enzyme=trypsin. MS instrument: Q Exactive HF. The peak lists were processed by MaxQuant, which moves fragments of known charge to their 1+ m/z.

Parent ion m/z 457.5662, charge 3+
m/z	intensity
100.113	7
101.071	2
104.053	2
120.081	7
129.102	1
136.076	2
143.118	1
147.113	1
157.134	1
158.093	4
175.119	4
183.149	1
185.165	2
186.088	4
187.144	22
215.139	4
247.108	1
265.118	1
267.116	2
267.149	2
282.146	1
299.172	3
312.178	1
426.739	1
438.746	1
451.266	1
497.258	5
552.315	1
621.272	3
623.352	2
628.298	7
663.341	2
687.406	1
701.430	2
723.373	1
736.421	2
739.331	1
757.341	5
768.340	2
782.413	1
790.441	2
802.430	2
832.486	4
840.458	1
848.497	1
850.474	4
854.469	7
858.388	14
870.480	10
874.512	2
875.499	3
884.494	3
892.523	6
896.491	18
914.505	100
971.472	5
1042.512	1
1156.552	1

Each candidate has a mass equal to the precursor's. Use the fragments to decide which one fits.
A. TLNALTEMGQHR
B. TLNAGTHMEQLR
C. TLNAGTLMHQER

Candidate A: TLNALTEMGQHR. Matched fragment ions of the b and y series: 10 for A, 5 for B and 5 for C.

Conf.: 99%
Identified fragments: {"187.144": "a2", "858.388": "y7", "628.298": "y5", "757.341": "y6", "497.258": "y4", "971.472": "y8", "215.139": "b2", "158.093": "y1-NH3", "175.119": "y1", "299.172": "internal LNA", "101.071": "Q immonium", "104.053": "M immonium", "1042.512": "y9", "739.331": "y6-H2O", "1156.552": "y10", "312.178": "y2"}